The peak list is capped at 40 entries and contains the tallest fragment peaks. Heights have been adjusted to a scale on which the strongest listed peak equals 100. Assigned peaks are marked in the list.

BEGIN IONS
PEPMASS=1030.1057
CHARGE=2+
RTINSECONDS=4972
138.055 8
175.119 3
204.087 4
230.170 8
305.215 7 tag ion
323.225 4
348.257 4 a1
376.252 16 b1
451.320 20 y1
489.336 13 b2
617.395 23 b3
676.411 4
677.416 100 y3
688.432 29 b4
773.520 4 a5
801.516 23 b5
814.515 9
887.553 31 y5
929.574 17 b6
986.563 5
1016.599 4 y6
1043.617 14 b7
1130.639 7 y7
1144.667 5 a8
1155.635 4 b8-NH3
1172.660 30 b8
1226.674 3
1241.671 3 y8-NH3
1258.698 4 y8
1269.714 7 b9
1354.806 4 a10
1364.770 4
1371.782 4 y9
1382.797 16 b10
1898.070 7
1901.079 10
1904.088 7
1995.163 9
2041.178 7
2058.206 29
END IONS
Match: [+304.2071]-ALQALQNEPIPEK[+304.2071] - confident
Error: -0.1 ppm; Share of listed intensity explained: 76%; Bond coverage: 11 of 12; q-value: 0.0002; Neutral mass: 2058.197 Da; Order not shown by the fragments: P11-E12

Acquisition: organism=Rattus norvegicus. The sample: material: hippocampus; time: young adult (8 weeks old at start); tmt mix: ethanol gavage and water gavage rats; fraction: 3. The enzyme used for digestion was trypsin. The experiment used Q Exactive HF as its mass spectrometer.